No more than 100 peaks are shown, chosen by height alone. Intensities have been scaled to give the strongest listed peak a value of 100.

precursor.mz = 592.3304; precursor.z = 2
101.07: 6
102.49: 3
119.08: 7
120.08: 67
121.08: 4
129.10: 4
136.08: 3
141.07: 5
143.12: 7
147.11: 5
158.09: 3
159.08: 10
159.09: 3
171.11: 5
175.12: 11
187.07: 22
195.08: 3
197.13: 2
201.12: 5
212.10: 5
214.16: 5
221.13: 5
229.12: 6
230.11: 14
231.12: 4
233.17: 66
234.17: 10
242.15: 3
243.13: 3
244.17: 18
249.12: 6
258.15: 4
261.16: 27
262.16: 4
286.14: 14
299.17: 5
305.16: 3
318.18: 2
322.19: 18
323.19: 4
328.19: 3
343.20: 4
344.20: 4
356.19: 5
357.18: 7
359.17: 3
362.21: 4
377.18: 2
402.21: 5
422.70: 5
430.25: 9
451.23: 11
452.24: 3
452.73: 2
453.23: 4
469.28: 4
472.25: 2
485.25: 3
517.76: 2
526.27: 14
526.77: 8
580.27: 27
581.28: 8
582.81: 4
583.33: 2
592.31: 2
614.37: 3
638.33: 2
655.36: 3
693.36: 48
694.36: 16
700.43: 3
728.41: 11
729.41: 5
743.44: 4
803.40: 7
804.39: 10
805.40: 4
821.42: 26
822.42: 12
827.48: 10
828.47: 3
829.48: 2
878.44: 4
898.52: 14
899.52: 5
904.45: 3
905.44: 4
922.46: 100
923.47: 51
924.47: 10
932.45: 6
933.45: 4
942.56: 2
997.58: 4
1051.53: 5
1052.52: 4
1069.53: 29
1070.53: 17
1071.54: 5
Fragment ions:
- 147.11: y(1)
- 244.17: y(2)
- 430.25: y(3)
- 614.37: y(5)
- 728.41: y(6)
- 827.48: y(7)
- 898.52: y(8)
- 997.58: y(9)
- 187.07: b(2)
- 286.14: b(3)
- 357.18: b(4)
- 129.10: y(1)-H2O
- 299.17: y(5)-NH3++
- 356.19: y(6)-NH3++
- 159.08: a(2)
- 258.15: a(3)
- 485.25: int. NALW
- 159.09: immonium W
- 729.41: y(6) iso1
- 899.52: y(8) iso1
Ranking: {"GEVAVNALWPK": "highly likely, 90%"}
PTMs: none
Molecular formula: C55H86N14O15
Calculated monoisotopic mass: 1182.6397 Da
Share of listed intensity explained: 16%
Cleavages seen: 8 of 10
From protein: Hydroxysteroid dehydrogenase-like protein 2 (HSDL2, A0A8V0XTZ1)
Taxon: Gallus gallus
Precursor neutral mass: 1182.646 Da

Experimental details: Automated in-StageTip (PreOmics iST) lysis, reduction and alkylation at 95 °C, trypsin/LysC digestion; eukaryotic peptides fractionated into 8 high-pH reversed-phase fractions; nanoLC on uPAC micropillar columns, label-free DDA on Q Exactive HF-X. The sample: organism: Gallus gallus; fraction: high-pH fraction 7. Protease for the digest: trypsin. Spectra were acquired by HCD fragmentation.